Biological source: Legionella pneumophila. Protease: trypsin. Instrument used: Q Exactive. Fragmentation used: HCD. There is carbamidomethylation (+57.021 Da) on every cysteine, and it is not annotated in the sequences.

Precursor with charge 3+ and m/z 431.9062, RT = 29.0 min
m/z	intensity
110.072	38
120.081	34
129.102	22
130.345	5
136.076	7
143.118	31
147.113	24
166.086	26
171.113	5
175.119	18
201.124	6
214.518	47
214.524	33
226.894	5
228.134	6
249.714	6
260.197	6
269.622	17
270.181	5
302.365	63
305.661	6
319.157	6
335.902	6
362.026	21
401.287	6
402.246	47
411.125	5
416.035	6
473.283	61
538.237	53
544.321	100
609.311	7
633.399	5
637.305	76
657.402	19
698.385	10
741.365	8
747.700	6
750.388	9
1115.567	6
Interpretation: RHDEVIAAGGLR (prob. 99%)
PTMs: none
Theoretical neutral mass: 1292.6949 Da
Error: +1.4 ppm
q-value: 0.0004
From protein: Protein translocase subunit SecA (secA, Q5ZVH7)
Species: Legionella pneumophila
Interpreted peaks: H immonium (110.072), int(GL-CO) (143.118), int(GL) (171.113), y1 (175.119), int(GGL) (228.134), b4^2 (269.622), b5^2 (319.157), y4 (402.246), y5 (473.283), b4 (538.237), y6 (544.321), a5 (609.311), b5 (637.305), y7 (657.402), b6 (750.388)